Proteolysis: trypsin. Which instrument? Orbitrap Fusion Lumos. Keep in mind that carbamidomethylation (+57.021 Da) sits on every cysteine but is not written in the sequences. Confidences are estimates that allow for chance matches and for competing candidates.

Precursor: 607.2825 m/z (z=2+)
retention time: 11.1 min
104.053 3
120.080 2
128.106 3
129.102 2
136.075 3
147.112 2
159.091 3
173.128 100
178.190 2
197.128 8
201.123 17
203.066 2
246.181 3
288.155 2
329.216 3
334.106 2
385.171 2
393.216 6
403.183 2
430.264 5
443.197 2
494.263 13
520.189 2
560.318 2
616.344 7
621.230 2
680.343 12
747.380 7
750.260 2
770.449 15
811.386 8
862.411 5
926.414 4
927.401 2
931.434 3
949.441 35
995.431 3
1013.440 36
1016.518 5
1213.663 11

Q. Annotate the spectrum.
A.
147.112  y1
246.181  y2
393.216  y3
494.263  y4
680.343  y5
811.386  y6
926.414  y7
1013.440  y8
201.123  b2
288.155  b3
403.183  b4
129.102  y1-18
329.216  y3-64
430.264  y4-64
616.344  y5-64
747.380  y6-64
862.411  y7-64
949.441  y8-64
995.431  y8-18
385.171  b4-18
173.128  a2
203.066  int SD
334.106  int SDM
520.189  int SDMW
104.053  imm M
159.091  imm W

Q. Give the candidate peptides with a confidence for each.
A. SISDMWTM[Oxidation]VK (confidence 99%)

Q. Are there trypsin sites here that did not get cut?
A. None were missed.

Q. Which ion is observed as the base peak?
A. Peak at m/z 173.128, assigned a2: the first 2 residues (SI), charge 1+, minus CO.